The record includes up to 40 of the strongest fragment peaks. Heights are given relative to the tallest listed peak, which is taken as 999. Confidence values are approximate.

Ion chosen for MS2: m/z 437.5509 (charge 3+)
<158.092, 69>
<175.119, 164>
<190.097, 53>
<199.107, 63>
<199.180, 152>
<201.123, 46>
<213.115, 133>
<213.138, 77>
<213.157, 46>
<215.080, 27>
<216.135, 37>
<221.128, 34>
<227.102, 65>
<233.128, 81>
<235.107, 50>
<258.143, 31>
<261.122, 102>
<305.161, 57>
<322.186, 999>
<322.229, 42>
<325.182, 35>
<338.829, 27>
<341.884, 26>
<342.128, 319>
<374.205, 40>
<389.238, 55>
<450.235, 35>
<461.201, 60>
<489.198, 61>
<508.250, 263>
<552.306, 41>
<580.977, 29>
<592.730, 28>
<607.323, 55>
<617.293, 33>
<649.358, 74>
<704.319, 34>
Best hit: SKPEDFVADFR [confident, 99%]
PTMs: none; Molecular formula: C59H87N15O19; Theoretical neutral mass: 1309.6303 Da; Mass error: +0.5 ppm; Share of listed intensity explained: 62%; Bonds covered: 5 of 10; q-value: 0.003; Taxon: Homo sapiens
Identified fragments:
m/z 322.186: y2
m/z 342.128: internal-PED
m/z 508.250: y4
m/z 175.119: y1
m/z 158.092: y1-NH3
m/z 227.102: internal-PE
m/z 199.107: b2-NH3
m/z 489.198: internal-PEDF
m/z 305.161: y2-NH3
m/z 607.323: y5
m/z 216.135: b2
m/z 704.319: b6

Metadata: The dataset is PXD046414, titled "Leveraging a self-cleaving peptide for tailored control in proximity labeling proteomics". The sample analysed here came from Homo sapiens. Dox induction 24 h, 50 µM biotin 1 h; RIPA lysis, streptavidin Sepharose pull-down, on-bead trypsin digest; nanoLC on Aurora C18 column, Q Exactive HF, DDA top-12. Peptides were generated by digestion with trypsin. Data acquired on Q Exactive HF. Processing: isotope clusters collapsed and converted to charge 1; other peaks left as measured.